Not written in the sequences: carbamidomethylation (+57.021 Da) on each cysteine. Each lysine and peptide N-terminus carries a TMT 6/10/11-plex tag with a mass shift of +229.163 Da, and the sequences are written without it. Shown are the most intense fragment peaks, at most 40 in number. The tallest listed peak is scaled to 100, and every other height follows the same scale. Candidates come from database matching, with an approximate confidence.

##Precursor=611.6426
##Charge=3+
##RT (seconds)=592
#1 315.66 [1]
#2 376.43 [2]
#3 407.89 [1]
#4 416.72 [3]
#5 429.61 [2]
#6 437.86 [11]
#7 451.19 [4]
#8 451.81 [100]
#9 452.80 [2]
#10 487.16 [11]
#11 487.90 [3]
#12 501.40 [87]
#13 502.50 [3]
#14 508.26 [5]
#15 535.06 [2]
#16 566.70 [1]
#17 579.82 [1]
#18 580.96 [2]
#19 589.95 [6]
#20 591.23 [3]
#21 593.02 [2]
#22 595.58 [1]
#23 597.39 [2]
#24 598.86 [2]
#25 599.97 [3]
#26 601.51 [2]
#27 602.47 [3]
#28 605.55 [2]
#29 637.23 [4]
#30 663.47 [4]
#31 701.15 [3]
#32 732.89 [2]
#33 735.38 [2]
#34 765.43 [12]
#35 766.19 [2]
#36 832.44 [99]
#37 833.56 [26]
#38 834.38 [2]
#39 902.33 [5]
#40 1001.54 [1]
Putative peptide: RDQEGSVGPSDFGPR 60%
Measured neutral mass: 1831.906 Da
Peak annotations:
  416.72 y8++
  451.81 b6++
  501.40 b7++ or b2+
  591.23 y5+
  832.44 y8+
  833.56 y8+ isotope
  902.33 b6+

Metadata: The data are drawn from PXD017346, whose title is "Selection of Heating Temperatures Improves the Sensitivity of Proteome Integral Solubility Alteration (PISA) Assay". The sample was sourced from Homo sapiens. Proteins were cut into peptides with trypsin. Spectra were recorded on Orbitrap Fusion using CID fragmentation. Fragments were measured at unit resolution, so match them within 0.5 m/z.